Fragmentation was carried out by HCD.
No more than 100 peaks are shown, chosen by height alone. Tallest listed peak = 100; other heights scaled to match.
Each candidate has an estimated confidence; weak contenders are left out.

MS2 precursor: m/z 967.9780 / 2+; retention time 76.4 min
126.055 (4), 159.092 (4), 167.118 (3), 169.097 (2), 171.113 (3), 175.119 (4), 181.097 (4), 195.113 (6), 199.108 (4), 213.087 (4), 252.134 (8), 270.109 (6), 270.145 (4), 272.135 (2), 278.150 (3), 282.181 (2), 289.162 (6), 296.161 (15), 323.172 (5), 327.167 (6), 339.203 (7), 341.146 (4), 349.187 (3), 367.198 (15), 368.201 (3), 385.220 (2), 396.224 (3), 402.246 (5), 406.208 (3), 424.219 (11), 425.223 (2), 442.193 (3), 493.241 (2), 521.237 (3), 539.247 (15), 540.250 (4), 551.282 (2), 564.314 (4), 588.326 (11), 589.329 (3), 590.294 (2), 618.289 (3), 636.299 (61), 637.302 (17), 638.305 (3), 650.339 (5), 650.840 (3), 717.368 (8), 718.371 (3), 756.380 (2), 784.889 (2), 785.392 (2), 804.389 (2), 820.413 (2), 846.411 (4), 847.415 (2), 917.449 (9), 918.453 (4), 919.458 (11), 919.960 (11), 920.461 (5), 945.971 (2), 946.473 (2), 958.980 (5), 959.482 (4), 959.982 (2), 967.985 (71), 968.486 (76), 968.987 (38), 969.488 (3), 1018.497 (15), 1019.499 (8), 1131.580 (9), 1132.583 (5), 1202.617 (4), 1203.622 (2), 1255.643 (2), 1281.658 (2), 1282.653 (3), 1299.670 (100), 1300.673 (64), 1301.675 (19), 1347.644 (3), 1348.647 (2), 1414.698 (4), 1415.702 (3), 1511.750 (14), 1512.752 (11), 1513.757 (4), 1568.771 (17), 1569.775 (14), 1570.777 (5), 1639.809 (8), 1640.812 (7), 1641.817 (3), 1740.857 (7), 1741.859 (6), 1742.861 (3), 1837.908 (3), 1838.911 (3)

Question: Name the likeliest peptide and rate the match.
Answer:
#1 PPTAGPDPALTAEEWLGGR - 90%

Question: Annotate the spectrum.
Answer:
mz,ion
175.119,y1
289.162,y3
402.246,y4
588.326,y5
717.368,y6
846.411,y7
917.449,y8
1018.497,y9
1131.580,y10
1202.617,y11
1299.670,y12
650.339,y12^2
1414.698,y13
1511.750,y14
756.380,y14^2
1568.771,y15
784.889,y15^2
1639.809,y16
820.413,y16^2
1740.857,y17
1837.908,y18
919.458,y18^2
195.113,b2
296.161,b3
367.198,b4
424.219,b5
636.299,b7
804.389,b9
1347.644,b14
272.135,y3-NH3
385.220,y4-NH3
1281.658,y12-H2O
1282.653,y12-NH3
278.150,b3-H2O
349.187,b4-H2O
406.208,b5-H2O
618.289,b7-H2O
167.118,a2
339.203,a4
396.224,a5
958.980,p-H2O^2
967.985,p^2
169.097,internal-PA
171.113,internal-LG
181.097,internal-PT-H2O
199.108,internal-PT
213.087,internal-PD
252.134,internal-PTA-H2O
270.109,internal-GPD
270.145,internal-PTA
282.181,internal-PAL
327.167,internal-PTAG
341.146,internal-AGPD
539.247,internal-PTAGPD
159.092,immonium W
368.201,b4 M+1
425.223,b5 M+1
540.250,internal-PTAGPD M+1
589.329,y5 M+1
637.302,b7 M+1
638.305,b7 M+2
650.840,y12^2 M+1
718.371,y6 M+1
785.392,y15^2 M+1
847.415,y7 M+1
918.453,y8 M+1
919.960,y18^2 M+1
920.461,y18^2 M+2
959.482,p-H2O^2 M+1
959.982,p-H2O^2 M+2
968.486,p^2 M+1
968.987,p^2 M+2
969.488,p^2 M+3
1019.499,y9 M+1
1132.583,y10 M+1
1203.622,y11 M+1
1300.673,y12 M+1
1301.675,y12 M+2
1348.647,b14 M+1
1415.702,y13 M+1
1512.752,y14 M+1
1513.757,y14 M+2
1569.775,y15 M+1
1570.777,y15 M+2
1640.812,y16 M+1
1641.817,y16 M+2
1741.859,y17 M+1
1742.861,y17 M+2
1838.911,y18 M+1

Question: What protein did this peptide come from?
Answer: Coronin-1A (CORO1A, P31146), residues 365 to 383.

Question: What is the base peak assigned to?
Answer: Ion y12 is the peak at m/z 1299.670: the last 12 residues (PALTAEEWLGGR), charge 1+.